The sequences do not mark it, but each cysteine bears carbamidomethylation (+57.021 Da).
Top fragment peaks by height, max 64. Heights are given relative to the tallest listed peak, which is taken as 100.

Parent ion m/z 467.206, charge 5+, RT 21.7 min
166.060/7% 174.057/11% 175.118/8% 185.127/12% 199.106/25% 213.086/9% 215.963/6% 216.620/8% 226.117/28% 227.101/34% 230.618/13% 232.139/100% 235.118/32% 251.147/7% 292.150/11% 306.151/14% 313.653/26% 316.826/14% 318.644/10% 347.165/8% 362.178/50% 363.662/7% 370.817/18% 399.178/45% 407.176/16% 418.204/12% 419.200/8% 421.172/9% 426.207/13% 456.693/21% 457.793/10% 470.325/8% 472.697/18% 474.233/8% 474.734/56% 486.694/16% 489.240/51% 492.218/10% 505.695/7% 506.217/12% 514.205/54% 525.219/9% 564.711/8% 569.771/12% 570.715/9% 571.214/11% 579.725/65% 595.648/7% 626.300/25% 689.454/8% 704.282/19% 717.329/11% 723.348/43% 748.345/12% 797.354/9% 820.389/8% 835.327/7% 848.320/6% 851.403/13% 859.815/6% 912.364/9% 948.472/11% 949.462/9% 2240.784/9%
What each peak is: 175.118 = y1+ +R, 232.139 = y2+ +G, 347.165 = y3+ +D, 418.204 = y4+ +A, 489.240 = y5+ +A, 626.300 = y6+ +H, 313.653 = y6++, 723.348 = y7+ +P, 362.178 = y7++, 851.403 = y9+ +GA, 426.207 = y9++, 948.472 = y10+ +P, 474.734 = y10++, 316.826 = y10+++, 835.327 = b7+, 486.694 = b8++ +H, 579.725 = b10++ +AD, 570.715 = b10-H2O++, 571.214 = b10-NH3++, 199.106 = internal PE-CO, 213.086 = internal DP, 226.117 = internal PGA, 227.101 = internal PE, 235.118 = internal PH, 474.233 = internal DTRT, 492.218 = internal PHAAD
Plausible peptides:
1) MDDTRTDHADPEPGAPHAADGR (high)
Mods: none | Molecular formula: C93H142N32O37S | Explained intensity: 59% | Bond coverage: 12 of 21 | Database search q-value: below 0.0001 | Protein: Putative octaheme cytochrome c (NITMOv2_1281, A0A0K2GA08) | Organism: Nitrospira moscoviensis | Neutral mass: 2330.994 Da

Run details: Derived from Nitrospira moscoviensis. Experimental condition: run type: fraction series; strain: M-1; genome: NZ_CP011801.1; material: cells; medium: NOB mineral salts medium with nitrite; setting: membrane bioreactor, steady state; extract: soluble protein fraction, high pH reversed-phase fractionated; fraction: high pH fraction 8. Proteins were proteolysed with trypsin. For these measurements the instrument was Q Exactive.